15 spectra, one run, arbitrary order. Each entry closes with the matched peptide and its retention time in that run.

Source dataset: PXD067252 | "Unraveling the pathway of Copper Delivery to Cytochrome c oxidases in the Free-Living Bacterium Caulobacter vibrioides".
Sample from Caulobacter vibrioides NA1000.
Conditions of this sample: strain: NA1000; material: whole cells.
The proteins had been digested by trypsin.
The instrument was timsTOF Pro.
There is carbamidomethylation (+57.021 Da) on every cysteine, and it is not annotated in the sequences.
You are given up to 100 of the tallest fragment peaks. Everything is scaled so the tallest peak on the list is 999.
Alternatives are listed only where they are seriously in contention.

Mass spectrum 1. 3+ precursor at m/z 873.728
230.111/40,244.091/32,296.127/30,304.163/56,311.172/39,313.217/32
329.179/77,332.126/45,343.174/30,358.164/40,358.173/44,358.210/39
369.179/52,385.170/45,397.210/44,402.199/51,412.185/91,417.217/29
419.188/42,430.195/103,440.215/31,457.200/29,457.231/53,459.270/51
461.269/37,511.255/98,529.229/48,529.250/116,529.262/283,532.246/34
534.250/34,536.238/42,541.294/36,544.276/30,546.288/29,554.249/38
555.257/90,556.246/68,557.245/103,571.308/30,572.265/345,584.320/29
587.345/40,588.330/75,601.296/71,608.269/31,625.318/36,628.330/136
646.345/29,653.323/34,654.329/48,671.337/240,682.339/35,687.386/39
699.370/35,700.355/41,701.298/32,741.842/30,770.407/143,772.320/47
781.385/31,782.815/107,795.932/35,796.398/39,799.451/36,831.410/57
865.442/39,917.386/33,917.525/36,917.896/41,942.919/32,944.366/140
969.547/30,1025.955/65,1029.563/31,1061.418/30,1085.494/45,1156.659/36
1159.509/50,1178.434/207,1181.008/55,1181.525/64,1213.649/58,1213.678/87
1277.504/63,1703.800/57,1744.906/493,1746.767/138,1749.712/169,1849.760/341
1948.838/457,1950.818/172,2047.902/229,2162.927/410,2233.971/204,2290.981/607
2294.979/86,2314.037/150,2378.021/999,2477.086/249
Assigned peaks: 304.163 y2, 419.188 y3, 556.246 y4, 772.320 y6, 944.366 y8, 1178.434 y10, 1277.504 y11, 782.815 y13^2, 1849.760 y16, 1948.838 y17, 2047.902 y18, 2162.927 y19, 2233.971 y20, 2290.981 y21, 2378.021 y22, 2477.086 y23, 329.179 b4, 572.265 b7, 671.337 b8, 770.407 b9, 1181.008 y22-NH3^2, 311.172 b4-H2O, 554.249 b7-H2O, 653.323 b8-H2O, 244.091 int GAD
Sequence: AAVSGADVVVADTWVSM(+15.99)GDTDHDER, probability 99%
tR = 36.6 min

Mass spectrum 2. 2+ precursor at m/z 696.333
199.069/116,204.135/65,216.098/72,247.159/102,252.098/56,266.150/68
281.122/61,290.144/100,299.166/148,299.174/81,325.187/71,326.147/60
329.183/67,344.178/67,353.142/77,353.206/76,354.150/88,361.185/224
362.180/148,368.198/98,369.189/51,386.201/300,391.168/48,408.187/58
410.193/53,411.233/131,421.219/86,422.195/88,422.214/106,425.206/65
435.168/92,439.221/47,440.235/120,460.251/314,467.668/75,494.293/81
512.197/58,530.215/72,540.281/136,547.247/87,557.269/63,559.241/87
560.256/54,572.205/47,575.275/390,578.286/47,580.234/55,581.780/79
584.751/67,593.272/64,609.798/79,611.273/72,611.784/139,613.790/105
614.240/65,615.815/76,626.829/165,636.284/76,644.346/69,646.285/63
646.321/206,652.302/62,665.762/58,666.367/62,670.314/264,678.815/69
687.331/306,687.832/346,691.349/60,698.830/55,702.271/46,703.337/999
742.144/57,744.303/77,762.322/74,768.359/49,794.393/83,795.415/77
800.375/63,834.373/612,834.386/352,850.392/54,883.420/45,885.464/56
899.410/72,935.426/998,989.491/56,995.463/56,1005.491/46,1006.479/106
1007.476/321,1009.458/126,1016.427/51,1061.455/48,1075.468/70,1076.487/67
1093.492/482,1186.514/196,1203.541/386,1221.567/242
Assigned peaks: 290.144 y2, 361.185 y3, 460.251 y4, 575.275 y5, 703.337 y6, 834.373 y7, 935.426 y8, 1006.479 y9, 1093.492 y10, 547.247 y10^2, 1221.567 y11, 611.273 y11^2, 299.174 b3, 386.201 b4, 557.269 y5-H2O, 1075.468 y10-H2O, 1076.487 y10-NH3, 1203.541 y11-H2O, 368.198 b4-H2O, 540.281 b6-H2O, 800.375 b8-NH3, 687.331 precursor-H2O^2, 687.832 precursor-NH3^2, 216.098 int QS, 329.183 int LQS
Sequence: GLQSATMQDVADR, probability 99%
tR = 26.4 min

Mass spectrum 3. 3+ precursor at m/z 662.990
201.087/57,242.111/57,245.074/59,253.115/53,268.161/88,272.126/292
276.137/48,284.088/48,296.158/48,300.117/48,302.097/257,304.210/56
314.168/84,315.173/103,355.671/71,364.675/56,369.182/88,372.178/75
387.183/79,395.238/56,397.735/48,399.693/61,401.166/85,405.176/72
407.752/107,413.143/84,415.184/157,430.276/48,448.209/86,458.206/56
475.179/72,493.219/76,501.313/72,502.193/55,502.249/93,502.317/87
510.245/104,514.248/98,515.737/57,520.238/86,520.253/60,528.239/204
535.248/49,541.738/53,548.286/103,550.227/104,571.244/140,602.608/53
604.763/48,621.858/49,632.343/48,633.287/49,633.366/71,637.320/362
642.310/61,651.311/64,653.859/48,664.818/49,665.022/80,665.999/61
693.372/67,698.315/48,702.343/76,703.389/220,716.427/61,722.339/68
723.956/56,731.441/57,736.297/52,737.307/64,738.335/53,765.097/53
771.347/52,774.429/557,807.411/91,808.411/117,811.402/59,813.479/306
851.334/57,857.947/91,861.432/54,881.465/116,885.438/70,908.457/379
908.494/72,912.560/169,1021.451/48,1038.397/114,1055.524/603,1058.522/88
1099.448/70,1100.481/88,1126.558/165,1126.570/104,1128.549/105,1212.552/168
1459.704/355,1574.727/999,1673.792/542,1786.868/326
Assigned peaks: 693.372 y5, 807.411 y6, 908.457 y7, 1055.524 y8, 1126.558 y9, 637.320 y10^2, 1459.704 y12, 1574.727 y13, 1673.792 y14, 1786.868 y15, 201.087 b2, 314.168 b3, 548.286 y4-NH3, 885.438 y15-NH3^2, 296.158 b3-H2O, 272.126 int VDG, 284.088 int DGE-H2O, 302.097 int DGE, 401.166 int VDGE, 405.176 int GEFA
Sequence: EAIVDGEFAFTNQDFKR, probability 99%
tR = 37.2 min

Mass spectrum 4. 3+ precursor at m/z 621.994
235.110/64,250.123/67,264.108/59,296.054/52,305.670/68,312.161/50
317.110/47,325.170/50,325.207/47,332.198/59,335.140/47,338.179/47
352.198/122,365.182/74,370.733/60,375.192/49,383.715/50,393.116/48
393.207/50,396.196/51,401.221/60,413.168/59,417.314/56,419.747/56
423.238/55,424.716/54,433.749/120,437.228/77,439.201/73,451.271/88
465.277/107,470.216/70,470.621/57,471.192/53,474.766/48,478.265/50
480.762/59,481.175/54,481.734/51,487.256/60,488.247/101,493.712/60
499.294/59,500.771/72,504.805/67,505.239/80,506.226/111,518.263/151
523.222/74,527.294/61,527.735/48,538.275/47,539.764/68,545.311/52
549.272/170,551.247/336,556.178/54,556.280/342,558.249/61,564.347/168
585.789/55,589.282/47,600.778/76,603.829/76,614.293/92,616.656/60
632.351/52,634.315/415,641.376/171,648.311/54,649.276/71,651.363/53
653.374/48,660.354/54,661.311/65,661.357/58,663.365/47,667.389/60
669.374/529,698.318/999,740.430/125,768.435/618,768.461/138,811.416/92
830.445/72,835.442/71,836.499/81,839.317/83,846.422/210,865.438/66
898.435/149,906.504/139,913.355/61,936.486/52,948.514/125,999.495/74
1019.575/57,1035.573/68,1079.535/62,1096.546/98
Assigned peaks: 365.182 y3, 551.247 y5, 698.318 y6, 811.416 y7, 898.435 y8, 999.495 y9, 1096.546 y10, 830.445 y15^2, 556.280 b5, 669.374 b6, 768.435 b7, 527.294 b10^2, 487.256 y5-CH4SO, 539.764 y10-H2O^2, 401.221 b4-H2O, 538.275 b5-H2O, 651.363 b6-H2O, 948.514 b9-H2O, 474.766 b9-H2O^2, 1035.573 b10-H2O, 641.376 a6, 352.198 int ITH, 481.175 int FDAM(+15.99)
Sequence: GFITHLVPTSIFDAM(+15.99)AK, probability 99%
tR = 42.6 min

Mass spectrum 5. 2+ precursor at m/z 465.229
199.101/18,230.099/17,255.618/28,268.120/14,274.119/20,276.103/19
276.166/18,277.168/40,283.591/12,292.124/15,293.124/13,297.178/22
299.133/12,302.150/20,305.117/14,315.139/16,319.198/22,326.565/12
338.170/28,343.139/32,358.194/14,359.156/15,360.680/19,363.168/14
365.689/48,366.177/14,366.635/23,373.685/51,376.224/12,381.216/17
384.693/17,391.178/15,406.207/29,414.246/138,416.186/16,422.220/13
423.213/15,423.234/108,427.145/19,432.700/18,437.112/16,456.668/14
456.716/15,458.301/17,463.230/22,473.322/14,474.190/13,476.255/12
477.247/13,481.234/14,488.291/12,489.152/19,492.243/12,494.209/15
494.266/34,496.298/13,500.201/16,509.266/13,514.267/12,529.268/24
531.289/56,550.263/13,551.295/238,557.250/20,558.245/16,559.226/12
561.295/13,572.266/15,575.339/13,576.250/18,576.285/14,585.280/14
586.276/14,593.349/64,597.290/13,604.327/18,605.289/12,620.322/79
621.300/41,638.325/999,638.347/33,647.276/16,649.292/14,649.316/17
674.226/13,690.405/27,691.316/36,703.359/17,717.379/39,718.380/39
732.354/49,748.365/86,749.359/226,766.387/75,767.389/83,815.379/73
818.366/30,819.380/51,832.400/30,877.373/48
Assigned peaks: 276.166 y2, 423.234 y3, 494.266 y4, 551.295 y5, 638.325 y6, 766.387 y7, 292.124 b2, 406.207 y3-NH3, 476.255 y4-H2O, 477.247 y4-NH3, 620.322 y6-H2O, 621.300 y6-NH3, 748.365 y7-H2O, 749.359 y7-NH3, 274.119 b2-H2O, 456.716 precursor-NH3^2, 363.168 int SGAF
Sequence: YQSGAFTR, probability 99%
tR = 18.0 min

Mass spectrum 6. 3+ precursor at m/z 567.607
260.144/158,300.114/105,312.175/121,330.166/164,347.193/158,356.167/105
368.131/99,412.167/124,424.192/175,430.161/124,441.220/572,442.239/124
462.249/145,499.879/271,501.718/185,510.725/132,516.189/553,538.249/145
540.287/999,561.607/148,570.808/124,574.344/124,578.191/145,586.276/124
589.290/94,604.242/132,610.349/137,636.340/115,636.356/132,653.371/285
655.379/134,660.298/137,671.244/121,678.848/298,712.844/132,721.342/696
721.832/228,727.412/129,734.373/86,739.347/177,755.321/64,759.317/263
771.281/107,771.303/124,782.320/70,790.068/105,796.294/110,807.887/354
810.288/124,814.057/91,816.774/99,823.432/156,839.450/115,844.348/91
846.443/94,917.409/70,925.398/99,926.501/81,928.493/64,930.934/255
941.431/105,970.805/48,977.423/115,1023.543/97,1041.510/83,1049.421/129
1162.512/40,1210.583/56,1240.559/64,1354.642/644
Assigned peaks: 312.175 y2, 441.220 y3, 540.287 y4, 653.371 y5, 839.450 y6, 926.501 y7, 1041.510 y8, 1354.642 y11, 721.342 y12^2, 260.144 b2, 660.298 b6, 424.192 y3-NH3, 636.340 y5-NH3, 1240.559 y10-NH3, 844.348 b8-H2O, 561.607 precursor-H2O^3, 516.189 int PDTDS
Sequence: MKSPDTDSWLVEHR, probability 99%
tR = 28.4 min

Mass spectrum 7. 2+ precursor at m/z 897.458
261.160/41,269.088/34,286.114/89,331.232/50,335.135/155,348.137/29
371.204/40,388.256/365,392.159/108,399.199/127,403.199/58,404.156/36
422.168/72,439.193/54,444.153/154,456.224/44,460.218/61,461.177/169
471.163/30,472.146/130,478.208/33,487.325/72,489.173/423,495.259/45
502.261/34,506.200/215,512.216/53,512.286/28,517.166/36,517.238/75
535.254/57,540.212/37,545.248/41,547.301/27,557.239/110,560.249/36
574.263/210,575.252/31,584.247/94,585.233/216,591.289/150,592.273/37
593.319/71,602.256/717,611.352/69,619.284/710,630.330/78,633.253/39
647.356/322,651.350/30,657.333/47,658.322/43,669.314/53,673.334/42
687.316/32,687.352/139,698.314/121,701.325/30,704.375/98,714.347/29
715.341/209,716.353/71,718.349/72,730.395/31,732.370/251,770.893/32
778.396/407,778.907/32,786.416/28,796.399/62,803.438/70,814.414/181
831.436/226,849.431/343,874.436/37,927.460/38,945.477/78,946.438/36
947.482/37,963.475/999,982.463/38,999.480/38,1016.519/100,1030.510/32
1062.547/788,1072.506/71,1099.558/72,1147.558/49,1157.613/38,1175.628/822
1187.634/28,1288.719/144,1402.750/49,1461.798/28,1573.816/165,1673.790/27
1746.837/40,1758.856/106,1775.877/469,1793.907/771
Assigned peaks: 331.232 y3, 388.256 y4, 487.325 y5, 647.356 y6, 778.396 y7, 849.431 y8, 963.475 y9, 1062.547 y10, 1175.628 y11, 1288.719 y12, 1402.750 y13, 730.395 y14^2, 1573.816 y15, 335.135 b3, 392.159 b4, 506.200 b5, 619.284 b6, 732.370 b7, 831.436 b8, 945.477 b9, 1016.519 b10, 1147.558 b11, 630.330 y6-NH3, 778.907 y15-NH3^2, 489.173 b5-NH3, 602.256 b6-NH3, 715.341 b7-NH3, 814.414 b8-NH3, 927.460 b9-H2O, 999.480 b10-NH3, 478.208 a5, 591.289 a6, 704.375 a7, 803.438 a8, 1793.907 precursor, 286.114 int NGN, 399.199 int NGNI
Sequence: GYNGNILVNAMCVGLAK, probability 99%
tR = 42.6 min

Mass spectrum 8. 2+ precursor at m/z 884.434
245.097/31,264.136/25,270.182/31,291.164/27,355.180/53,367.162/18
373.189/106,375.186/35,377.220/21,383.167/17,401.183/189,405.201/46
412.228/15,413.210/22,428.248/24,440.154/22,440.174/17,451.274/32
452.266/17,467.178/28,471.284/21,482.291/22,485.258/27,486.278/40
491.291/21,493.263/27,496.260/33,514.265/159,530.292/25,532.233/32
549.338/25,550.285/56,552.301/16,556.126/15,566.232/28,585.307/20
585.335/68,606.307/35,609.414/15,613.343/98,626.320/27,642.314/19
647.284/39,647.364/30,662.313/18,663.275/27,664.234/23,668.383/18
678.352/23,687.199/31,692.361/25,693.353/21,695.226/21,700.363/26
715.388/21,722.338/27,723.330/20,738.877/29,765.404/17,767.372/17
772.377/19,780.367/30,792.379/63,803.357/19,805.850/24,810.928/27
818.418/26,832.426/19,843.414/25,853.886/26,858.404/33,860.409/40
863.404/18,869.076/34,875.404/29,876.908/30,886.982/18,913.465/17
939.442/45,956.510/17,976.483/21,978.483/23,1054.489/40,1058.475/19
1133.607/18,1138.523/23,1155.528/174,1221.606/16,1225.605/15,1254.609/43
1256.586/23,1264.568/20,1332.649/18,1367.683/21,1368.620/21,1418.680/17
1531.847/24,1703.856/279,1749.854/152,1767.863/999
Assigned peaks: 291.164 y3, 493.263 y5, 550.285 y6, 678.352 y7, 792.379 y8, 939.442 y9, 1054.489 y10, 1155.528 y11, 1254.609 y12, 1367.683 y13, 810.928 y16^2, 245.097 b2, 401.183 b4, 514.265 b5, 613.343 b6, 976.483 b9, 375.186 y4-NH3, 1138.523 y11-NH3, 496.260 b5-H2O, 549.338 b6-CH4SO, 373.189 a4, 486.278 a5, 1767.863 precursor, 270.182 int GVL
Sequence: M(+15.99)PGVLVTDFNQGTTSGK, probability 99%
tR = 34.1 min

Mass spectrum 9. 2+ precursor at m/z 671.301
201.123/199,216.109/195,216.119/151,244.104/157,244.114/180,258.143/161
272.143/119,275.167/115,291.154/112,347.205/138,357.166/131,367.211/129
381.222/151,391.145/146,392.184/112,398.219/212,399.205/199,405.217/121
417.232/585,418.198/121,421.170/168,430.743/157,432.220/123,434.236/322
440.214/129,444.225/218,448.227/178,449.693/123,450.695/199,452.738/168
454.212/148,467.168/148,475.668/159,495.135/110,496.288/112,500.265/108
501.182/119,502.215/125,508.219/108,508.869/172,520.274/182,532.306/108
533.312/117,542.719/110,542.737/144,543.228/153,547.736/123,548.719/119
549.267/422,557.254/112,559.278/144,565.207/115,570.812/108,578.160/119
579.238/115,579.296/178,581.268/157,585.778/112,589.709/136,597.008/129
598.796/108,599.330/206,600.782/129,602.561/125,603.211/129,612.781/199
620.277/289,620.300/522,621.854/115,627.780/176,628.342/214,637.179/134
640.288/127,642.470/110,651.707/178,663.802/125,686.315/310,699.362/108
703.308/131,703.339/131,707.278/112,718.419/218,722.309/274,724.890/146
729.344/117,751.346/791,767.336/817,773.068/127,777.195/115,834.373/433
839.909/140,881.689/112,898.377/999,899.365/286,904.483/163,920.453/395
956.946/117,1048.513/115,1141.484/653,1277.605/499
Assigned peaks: 347.205 y3, 434.236 y4, 549.267 y5, 620.300 y6, 767.336 y7, 898.377 y8, 449.693 y8^2, 542.737 y9^2, 1141.484 y10, 627.780 y11^2, 201.123 b2, 258.143 b3, 444.225 b4, 722.309 b6, 703.339 y7-CH4SO, 557.254 b5-H2O, 729.344 b7-CH4SO
Sequence: SLGWMM(+15.99)ADSTAR, probability 90% or SLGWM(+15.99)MADSTAR, probability 5%
The site of the modification is ambiguous.
tR = 32.8 min

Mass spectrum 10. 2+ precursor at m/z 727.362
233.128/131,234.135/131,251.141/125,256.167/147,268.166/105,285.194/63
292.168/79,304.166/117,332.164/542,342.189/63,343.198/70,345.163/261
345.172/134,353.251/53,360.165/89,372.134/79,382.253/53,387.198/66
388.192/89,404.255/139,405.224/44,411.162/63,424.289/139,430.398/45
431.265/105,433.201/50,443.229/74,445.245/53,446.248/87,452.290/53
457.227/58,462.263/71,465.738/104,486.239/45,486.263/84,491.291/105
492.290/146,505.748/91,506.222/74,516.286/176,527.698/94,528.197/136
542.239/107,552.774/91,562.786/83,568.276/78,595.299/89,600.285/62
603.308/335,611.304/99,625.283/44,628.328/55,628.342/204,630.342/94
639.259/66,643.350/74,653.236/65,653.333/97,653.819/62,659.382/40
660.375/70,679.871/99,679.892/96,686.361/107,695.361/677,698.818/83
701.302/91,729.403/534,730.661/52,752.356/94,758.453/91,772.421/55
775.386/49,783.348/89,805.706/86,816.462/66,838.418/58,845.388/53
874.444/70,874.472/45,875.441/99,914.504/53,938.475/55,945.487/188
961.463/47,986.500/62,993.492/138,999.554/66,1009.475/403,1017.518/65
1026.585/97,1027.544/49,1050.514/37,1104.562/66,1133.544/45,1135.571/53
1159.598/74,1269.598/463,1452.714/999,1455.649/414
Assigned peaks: 404.255 y4, 491.291 y5, 628.342 y6, 775.386 y7, 388.192 y7^2, 1009.475 y9, 1269.598 y11, 332.164 b3, 445.245 b4, 516.286 b5, 874.444 y8-CH4SO, 1104.562 y10-H2O, 552.774 y10-H2O^2, 268.166 b3-CH4SO, 452.290 b5-CH4SO, 304.166 a3, 695.361 precursor-CH4SO^2, 372.134 int M(+15.99)HS
Sequence: IAM(+15.99)IAYM(+15.99)HSLGSK, probability 99%
tR = 25.1 min

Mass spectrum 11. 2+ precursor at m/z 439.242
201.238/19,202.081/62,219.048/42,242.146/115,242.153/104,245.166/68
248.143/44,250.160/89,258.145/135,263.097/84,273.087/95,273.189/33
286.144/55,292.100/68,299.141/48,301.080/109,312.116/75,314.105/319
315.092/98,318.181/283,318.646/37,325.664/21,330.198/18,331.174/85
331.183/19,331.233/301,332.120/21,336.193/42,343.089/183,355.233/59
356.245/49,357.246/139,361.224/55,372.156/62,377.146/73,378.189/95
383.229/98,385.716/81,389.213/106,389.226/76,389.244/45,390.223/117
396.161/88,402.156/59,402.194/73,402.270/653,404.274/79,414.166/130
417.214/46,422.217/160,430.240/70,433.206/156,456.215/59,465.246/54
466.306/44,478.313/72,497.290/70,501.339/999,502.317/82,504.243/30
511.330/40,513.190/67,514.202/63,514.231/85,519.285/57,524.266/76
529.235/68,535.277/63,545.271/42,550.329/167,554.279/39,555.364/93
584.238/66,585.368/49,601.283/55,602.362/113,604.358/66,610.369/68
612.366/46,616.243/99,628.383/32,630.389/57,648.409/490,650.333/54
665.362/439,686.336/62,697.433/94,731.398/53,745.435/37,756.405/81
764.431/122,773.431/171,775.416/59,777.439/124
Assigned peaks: 331.233 y3, 402.270 y4, 501.339 y5, 648.409 y6, 377.146 b3, 529.235 b5-H2O, 202.081 a2, 430.240 precursor-H2O^2, 318.181 int FVA, 355.233 int VAAL, 433.206 int DFVA
Sequence: NDFVAALK, probability 98%
tR = 31.8 min

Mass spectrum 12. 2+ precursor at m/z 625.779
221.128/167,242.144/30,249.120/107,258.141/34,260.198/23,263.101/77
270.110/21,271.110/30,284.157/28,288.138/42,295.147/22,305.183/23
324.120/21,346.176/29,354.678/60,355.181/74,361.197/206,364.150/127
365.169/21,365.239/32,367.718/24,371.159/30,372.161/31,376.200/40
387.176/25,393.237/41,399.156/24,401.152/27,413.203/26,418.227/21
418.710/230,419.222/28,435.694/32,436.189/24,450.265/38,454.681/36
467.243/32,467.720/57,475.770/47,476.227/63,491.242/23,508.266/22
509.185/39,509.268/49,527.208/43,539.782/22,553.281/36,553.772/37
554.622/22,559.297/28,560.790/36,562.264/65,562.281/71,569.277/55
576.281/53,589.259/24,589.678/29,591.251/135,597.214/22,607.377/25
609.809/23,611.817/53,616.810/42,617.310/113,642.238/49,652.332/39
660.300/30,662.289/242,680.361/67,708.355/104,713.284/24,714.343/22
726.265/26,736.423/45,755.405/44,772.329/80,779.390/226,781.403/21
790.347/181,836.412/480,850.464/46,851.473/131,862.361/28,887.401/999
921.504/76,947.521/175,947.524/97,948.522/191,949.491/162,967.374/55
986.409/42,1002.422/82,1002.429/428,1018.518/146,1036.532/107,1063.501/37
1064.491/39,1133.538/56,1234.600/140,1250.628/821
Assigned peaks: 361.197 y2, 476.227 y3, 591.251 y4, 662.289 y5, 790.347 y6, 887.401 y7, 1002.429 y8, 249.120 b2, 364.150 b3, 589.259 b5, 660.300 b6, 772.329 y6-H2O, 435.694 y7-NH3^2, 221.128 a2, 527.208 int PQADD, 713.284 int PQADDW
Sequence: TFDPQADDWR, probability 99%
tR = 30.6 min

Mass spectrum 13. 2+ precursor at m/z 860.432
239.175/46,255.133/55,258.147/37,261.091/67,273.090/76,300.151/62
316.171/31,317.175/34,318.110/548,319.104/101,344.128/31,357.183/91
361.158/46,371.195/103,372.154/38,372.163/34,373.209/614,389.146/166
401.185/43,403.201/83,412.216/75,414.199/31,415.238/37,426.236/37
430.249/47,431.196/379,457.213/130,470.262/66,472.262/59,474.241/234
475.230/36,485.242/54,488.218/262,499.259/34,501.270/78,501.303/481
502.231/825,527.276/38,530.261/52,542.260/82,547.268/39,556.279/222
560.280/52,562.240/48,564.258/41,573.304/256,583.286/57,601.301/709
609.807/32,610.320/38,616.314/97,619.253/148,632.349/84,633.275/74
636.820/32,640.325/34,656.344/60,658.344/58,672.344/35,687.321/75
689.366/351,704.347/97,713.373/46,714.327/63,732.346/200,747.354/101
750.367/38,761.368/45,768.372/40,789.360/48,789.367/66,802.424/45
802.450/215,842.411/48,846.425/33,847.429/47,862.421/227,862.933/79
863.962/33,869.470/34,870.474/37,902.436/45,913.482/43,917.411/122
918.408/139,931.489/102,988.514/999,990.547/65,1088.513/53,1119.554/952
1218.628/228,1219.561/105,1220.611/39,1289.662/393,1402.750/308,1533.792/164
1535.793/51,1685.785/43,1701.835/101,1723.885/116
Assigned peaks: 373.209 y3, 501.303 y4, 632.349 y5, 689.366 y6, 802.450 y7, 931.489 y8, 988.514 y9, 1119.554 y10, 560.280 y10^2, 1218.628 y11, 609.807 y11^2, 1289.662 y12, 1402.750 y13, 1533.792 y14, 318.110 b3, 431.196 b4, 502.231 b5, 601.301 b6, 732.346 b7, 789.367 b8, 918.408 b9, 1088.513 b11, 1219.561 b12, 258.147 y2-H2O, 672.344 y6-NH3, 913.482 y8-H2O, 636.820 y12-NH3^2, 583.286 b6-H2O, 714.327 b7-H2O, 403.201 a4, 474.241 a5, 573.304 a6, 704.347 a7, 761.368 a8, 261.091 int EM, 316.171 int MLA, 415.238 int MLAV, 430.249 int LGMK
Sequence: GEMLAVMGELGMKPEK, probability 99%
tR = 39.3 min

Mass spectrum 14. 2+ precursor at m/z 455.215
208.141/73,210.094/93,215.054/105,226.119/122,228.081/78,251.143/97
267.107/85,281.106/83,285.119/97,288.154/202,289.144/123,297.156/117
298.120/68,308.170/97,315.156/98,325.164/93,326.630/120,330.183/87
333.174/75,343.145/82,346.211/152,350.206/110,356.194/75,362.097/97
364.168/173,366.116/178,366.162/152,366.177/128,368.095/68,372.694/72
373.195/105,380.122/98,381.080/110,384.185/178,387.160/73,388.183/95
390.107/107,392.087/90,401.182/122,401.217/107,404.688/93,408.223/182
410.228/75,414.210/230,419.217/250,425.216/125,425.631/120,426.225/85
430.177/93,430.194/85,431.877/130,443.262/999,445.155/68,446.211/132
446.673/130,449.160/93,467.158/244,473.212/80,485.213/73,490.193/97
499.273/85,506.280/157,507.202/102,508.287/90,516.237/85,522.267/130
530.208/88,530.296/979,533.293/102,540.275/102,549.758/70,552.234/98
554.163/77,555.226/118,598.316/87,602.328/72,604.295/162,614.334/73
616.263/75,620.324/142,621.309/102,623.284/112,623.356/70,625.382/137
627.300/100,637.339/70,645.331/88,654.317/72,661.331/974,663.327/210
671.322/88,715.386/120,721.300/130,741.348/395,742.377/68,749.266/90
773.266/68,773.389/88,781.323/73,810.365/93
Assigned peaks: 346.211 y3, 443.262 y4, 530.296 y5, 661.331 y6, 404.688 y7^2, 467.158 b4, 449.160 b4-H2O, 446.211 precursor-H2O^2, 297.156 int PQA, 366.116 int M(+15.99)MS, 384.185 int SPQA
Sequence: TM(+15.99)MSPQAK, probability 95%
tR = 12.7 min

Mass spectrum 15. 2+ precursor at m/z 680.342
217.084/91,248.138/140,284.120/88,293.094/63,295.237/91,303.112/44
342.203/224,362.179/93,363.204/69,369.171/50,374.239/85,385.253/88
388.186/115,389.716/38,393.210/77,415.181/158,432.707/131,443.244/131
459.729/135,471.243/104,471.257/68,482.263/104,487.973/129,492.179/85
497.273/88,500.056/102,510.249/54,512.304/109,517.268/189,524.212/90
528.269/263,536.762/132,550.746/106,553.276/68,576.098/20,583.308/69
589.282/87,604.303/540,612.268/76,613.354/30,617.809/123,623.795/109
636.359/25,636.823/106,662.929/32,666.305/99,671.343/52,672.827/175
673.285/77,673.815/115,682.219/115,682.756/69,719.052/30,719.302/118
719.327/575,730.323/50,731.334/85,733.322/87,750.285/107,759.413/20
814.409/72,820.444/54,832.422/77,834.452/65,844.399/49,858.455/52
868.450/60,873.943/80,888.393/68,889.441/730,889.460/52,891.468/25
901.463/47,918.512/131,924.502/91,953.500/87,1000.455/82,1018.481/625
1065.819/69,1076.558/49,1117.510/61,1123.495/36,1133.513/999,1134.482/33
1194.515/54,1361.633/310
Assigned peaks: 517.268 y5, 604.303 y6, 719.327 y7, 832.422 y8, 889.441 y9, 1018.481 y10, 1133.513 y11, 623.795 y12^2, 342.203 b3, 471.243 b4, 528.269 b5, 814.409 y8-H2O, 1000.455 y10-H2O, 510.249 b5-H2O, 671.343 precursor-H2O^2, 415.181 int IDEG
Sequence: LIDEGLDSGVGER, probability 99%
tR = 29.4 min